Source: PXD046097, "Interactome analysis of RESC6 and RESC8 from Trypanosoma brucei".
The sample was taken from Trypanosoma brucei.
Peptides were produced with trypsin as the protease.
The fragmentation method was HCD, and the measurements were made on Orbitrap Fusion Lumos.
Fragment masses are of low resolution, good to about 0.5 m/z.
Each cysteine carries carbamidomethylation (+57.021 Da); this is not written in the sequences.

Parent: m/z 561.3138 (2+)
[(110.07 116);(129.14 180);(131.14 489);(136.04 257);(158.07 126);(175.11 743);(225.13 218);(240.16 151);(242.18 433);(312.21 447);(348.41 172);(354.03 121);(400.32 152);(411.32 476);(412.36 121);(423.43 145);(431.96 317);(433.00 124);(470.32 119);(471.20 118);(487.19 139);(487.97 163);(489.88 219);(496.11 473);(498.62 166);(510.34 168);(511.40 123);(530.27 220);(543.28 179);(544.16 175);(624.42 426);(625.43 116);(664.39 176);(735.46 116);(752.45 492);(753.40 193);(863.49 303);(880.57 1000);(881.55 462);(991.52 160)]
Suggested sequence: LQQQNVVHR
Confidence in the match: near certain, 99%
Also possible: n/a
Modified residues: none | Formula: C47H80N18O14 | Calculated monoisotopic mass: 1120.6101 Da | Error: +2.6 ppm | Matched intensity: 59% | Bonds covered: 7 of 8 | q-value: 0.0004 | Protein: ODAD1 central coiled coil region domain-containing protein (Tb05.1P6.560, Q57ZQ9) | Position in protein: 349-357 | Species: Trypanosoma brucei | Measured neutral mass: 1120.613 Da | Order not shown by the fragments: L1-Q2
Annotated peaks: 175.11 [y1], 312.21 [y2], 411.32 [y3], 510.34 [y4], 624.42 [y5], 752.45 [y6], 880.57 [y7], 242.18 [b2], 158.07 [y1-17], 735.46 [y6-17], 863.49 [y7-17], 991.52 [y8-17], 225.13 [b2-17], 470.32 [a4], 110.07 [imm. H], 412.36 [y3 M+1], 625.43 [y5 M+1], 753.40 [y6 M+1], 881.55 [y7 M+1]